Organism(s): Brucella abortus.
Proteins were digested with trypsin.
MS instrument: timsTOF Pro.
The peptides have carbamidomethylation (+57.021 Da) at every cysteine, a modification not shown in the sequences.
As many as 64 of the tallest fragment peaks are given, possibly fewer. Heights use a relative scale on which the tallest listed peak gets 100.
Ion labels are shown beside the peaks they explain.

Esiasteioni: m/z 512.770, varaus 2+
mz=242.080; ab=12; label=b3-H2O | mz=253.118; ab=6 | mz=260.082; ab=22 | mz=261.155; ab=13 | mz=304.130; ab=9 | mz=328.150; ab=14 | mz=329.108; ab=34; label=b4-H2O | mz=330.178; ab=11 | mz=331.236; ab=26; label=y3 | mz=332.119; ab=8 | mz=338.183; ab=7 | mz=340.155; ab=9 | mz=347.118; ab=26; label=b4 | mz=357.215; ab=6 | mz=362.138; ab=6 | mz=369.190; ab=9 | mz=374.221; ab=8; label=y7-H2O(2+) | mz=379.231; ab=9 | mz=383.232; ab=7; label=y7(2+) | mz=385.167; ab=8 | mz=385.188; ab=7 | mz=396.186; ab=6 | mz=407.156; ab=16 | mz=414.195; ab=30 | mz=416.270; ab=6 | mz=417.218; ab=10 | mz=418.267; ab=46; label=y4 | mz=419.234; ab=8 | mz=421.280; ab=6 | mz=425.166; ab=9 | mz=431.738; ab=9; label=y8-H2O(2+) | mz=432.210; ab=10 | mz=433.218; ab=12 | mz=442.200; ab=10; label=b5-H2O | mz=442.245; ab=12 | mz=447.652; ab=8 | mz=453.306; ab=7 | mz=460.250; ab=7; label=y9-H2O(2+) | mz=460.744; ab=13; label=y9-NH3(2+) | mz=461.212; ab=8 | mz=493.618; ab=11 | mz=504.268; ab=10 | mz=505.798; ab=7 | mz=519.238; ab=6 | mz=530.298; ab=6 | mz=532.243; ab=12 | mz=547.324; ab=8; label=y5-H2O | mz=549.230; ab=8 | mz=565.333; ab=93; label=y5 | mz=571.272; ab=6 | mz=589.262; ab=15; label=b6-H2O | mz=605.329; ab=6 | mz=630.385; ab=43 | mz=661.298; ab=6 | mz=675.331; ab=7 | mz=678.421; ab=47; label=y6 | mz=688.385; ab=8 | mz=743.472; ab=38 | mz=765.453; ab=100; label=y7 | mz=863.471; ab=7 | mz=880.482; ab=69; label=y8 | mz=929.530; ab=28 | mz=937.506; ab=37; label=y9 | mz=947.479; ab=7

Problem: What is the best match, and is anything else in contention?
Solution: SGDSLFSIAK [firm]

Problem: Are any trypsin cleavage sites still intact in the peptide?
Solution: Count: 0.